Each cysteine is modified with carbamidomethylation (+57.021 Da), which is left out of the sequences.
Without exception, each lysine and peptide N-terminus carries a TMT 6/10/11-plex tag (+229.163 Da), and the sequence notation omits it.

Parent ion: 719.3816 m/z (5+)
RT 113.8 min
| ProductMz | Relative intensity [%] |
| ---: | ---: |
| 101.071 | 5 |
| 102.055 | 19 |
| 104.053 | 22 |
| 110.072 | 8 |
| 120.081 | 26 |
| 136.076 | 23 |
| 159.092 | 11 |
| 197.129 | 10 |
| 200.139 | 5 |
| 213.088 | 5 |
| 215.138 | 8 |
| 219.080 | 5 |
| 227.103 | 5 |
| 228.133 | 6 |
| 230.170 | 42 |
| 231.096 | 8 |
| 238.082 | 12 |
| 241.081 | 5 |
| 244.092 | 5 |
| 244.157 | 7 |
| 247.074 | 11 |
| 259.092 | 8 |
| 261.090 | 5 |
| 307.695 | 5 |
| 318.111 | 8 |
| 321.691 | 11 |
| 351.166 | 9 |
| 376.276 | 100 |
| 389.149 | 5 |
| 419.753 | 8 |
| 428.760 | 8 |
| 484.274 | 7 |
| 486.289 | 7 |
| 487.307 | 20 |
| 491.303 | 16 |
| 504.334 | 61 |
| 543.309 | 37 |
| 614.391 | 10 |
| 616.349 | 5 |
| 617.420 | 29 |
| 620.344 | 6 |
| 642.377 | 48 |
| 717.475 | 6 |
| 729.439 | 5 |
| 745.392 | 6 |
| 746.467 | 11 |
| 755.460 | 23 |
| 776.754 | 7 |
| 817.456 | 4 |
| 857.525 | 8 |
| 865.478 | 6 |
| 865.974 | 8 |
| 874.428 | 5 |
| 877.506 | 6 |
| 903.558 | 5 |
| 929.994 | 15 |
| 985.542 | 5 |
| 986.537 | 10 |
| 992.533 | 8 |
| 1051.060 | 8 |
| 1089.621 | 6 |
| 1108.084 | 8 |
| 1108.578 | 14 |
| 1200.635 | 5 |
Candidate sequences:
* AGQGVLTEEEEKELENLAAMDMELQK, probability 0.99
Modified residues: only the fixed ones; Mass error: +2.7 ppm; Bond coverage: 16 of 25; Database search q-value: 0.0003; Neutral mass: 3591.872 Da; Order not shown by the fragments: A1-Q3, T7-E8, E9-K12, L17-M20
Marked peaks:
immonium Q: 101.071
immonium E: 102.055
immonium M: 104.053
LT-H2O internal: 197.129
NL-CO internal: 200.139
TE-H2O internal: 213.088
LT internal: 215.138
MD-CO internal: 219.080
NL internal: 228.133
cleaved tag: 230.170
TE internal: 231.096
EE-H2O internal: 241.081
EN internal: 244.092
y(2)-NH3++: 244.157
MD internal: 247.074
EE internal: 259.092
ME internal: 261.090
AMD internal: 318.111
y(1): 376.276
AAMD internal: 389.149
b(3): 486.289
y(2)-NH3: 487.307
y(2): 504.334
b(4): 543.309
EEK internal: 616.349
y(3): 617.420
b(5): 642.377
y(4)-NH3: 729.439
EEEK internal: 745.392
y(4): 746.467
b(6): 755.460
b(12)++: 865.478
b(12)++ isotope: 865.974
y(5): 877.506
b(13)++: 929.994
b(8): 985.542
b(14)++: 986.537
y(6): 992.533
b(15)++: 1051.060
b(16)++: 1108.084
b(16)++ isotope: 1108.578

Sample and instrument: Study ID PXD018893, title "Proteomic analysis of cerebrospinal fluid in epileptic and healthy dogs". Source species: Canis lupus familiaris. Sample details: material: cerebrospinal fluid. The digestion used trypsin. MS instrument: Q Exactive Plus.